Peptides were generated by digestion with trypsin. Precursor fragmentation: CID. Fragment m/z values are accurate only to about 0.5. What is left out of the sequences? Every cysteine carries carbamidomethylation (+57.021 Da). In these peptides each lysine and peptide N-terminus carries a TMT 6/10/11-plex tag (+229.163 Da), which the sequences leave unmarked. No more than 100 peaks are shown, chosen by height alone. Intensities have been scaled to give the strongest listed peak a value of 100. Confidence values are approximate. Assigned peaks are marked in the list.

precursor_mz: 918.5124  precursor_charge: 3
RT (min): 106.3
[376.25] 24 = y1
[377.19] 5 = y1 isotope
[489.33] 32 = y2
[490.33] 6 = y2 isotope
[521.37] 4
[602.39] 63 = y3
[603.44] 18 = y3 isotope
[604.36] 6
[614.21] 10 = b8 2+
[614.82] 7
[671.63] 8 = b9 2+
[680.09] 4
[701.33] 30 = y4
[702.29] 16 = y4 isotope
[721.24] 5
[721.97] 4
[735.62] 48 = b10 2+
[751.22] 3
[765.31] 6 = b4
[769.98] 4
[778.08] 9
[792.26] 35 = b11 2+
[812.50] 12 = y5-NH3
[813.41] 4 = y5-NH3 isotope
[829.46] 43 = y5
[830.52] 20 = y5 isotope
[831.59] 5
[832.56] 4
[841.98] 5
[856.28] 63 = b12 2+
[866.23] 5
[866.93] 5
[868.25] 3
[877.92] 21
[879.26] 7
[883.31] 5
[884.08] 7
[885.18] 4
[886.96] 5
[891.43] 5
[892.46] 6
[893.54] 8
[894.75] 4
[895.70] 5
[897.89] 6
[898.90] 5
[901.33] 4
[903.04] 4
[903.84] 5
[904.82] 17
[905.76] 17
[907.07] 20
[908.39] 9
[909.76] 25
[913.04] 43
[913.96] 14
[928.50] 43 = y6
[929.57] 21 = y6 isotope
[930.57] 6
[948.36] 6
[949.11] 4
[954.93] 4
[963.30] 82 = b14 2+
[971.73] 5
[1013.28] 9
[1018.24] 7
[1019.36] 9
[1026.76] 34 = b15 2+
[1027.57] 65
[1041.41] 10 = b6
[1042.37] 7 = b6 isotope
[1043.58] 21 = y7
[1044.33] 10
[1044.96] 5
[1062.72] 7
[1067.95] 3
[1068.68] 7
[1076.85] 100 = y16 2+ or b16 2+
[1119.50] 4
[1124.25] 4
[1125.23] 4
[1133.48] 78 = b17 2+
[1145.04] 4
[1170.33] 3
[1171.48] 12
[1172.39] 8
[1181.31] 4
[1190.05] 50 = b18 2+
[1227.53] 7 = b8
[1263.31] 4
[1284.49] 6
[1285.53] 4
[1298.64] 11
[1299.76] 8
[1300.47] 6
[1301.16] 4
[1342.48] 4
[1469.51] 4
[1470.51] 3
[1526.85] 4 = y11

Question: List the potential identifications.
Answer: {"RSEYIYGENQLQDVQVLLK": "confident"}

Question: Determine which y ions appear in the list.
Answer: y1, y2, y3, y4, y5, y6, y7 and y11.

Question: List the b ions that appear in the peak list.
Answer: b4, b6, b8, b9, b10, b11, b12, b14, b15, b17 and b18.